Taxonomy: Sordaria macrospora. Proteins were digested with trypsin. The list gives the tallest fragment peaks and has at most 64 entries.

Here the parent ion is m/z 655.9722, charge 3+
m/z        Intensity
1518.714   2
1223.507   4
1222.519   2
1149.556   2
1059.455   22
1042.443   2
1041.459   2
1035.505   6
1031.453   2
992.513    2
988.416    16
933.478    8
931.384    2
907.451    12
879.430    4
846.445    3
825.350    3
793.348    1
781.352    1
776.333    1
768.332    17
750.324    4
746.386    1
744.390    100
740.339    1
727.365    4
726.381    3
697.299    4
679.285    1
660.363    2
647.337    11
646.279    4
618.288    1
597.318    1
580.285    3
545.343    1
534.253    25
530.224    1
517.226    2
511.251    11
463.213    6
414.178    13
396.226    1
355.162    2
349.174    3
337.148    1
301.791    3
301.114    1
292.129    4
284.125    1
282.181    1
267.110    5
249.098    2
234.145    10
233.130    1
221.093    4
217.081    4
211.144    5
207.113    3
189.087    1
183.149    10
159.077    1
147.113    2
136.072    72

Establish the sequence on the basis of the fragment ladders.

The precursor at m/z 655.9722 with charge 3+ has a neutral mass of 1964.895 Da.

y series from the C-terminal end, starting value H2O + H+ (19.018):
y1 147.113: +128.095 = K
y2 234.145: +87.032 = S
y3 349.174: +115.029 = D
y4 463.213: +114.039 = N
y5 534.253: +71.040 = A
y6 647.337: +113.084 = L/I
y7 744.390: +97.053 = P
y8 907.451: +163.061 = Y
y? 1035.505: +128.054 = maybe Q, or A + G; order not shown
Gap between the last y ion and the whole peptide (MH+): 930.40 = unidentified residues

The b-ion series, read from the N-terminus, with a start of 1.007 (one proton):
b2 267.110: +266.103 = maybe E + H; order not shown
b3 414.178: +147.068 = F
b? 697.299: +283.121 = maybe P + W; order not shown
b? 768.332: +71.033 = A
b? 931.384: +163.052 = Y
b? 988.416: +57.032 = G
b? 1059.455: +71.039 = A
b? 1222.519: +163.064 = Y

Putting the steps together: (266.103 Da)F(283.121 Da)AYGAYPLANDSK. This is not a full sequence. L = Leu or Ile.

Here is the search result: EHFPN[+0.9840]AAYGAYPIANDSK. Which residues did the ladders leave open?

The gap of 266.103 is EH, calculated 266.102.
The gap of 283.121 is PN[+0.9840]A, calculated 283.117.
Total: 1964.890 Da calculated, 1964.895 Da from the precursor.

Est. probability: 0.95
Matched peaks: {"744.390": "y7+", "534.253": "y5+", "1059.455": "b10+", "768.332": "b7+", "988.416": "b9+", "414.178": "b3+", "907.451": "y8+", "511.251": "internal PIAND", "647.337": "y6+", "234.145": "y2+", "183.149": "internal PI-CO", "463.213": "y4+", "1035.505": "y10+", "211.144": "internal PI", "267.110": "b2+", "750.324": "b7-H2O+", "292.129": "internal AYG", "727.365": "y7-NH3+", "221.093": "internal YG", "697.299": "b6+", "726.381": "y7-H2O+", "349.174": "y3+", "147.113": "y1+", "1031.453": "a10+", "1222.519": "b11+", "249.098": "b2-H2O+", "931.384": "b8+", "355.162": "internal PN[+0.9840]AA", "517.226": "y5-NH3+", "679.285": "b6-H2O+", "740.339": "a7+", "284.125": "internal PN[+0.9840]A", "282.181": "internal PIA", "396.226": "internal PIAN", "301.114": "internal AND", "530.224": "b10++"}